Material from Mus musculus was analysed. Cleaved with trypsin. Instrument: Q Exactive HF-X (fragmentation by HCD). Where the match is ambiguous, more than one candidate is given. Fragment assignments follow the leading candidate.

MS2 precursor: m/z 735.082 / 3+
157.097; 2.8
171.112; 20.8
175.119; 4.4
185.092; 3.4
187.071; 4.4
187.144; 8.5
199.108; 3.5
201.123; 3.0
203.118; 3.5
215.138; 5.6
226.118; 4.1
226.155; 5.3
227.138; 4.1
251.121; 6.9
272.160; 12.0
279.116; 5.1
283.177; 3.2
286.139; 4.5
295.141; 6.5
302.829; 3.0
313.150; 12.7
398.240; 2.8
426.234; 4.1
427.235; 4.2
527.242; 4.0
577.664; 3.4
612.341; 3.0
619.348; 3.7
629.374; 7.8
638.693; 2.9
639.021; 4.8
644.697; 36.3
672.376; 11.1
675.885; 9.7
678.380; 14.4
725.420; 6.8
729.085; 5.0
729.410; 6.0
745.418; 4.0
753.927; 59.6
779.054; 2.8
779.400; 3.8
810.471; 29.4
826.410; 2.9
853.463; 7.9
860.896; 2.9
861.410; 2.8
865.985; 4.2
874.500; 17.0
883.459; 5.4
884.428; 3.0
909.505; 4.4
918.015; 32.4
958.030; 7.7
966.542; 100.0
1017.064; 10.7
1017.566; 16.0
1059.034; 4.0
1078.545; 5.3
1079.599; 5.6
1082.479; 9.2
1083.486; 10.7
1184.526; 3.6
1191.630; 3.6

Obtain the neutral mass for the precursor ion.
2202.224 Da; that is (m/z − 1.00728) times 3.

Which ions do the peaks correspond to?
y1 = 175.119, y6 = 629.374, y8^2 = 427.235, y11^2 = 619.348, y13^2 = 725.420, y14^2 = 753.927, y15^2 = 810.471, y16^2 = 874.500, y17^2 = 918.015, y18^2 = 966.542, y18^3 = 644.697, y19^2 = 1017.064, y19^3 = 678.380, b2 = 171.112, b3 = 272.160, b13^2 = 675.885, b17^2 = 865.985, y6-17 = 612.341, y14-17^2 = 745.418, y17-17^2 = 909.505, y18-17^2 = 958.030, prec-18^3 = 729.085, prec-17^3 = 729.410, GV internal = 157.097, PS internal = 185.092, LT-28 internal = 187.144, TP internal = 199.108, LT internal = 215.138, TPS internal = 286.139, PSQ-18 internal = 295.141, PSQ internal = 313.150, QIGV internal = 398.240, PSQI internal = 426.234, y19^2 13C = 1017.566

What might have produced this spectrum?
1. GLTPSQIGVILRDSHGVAQVR, very high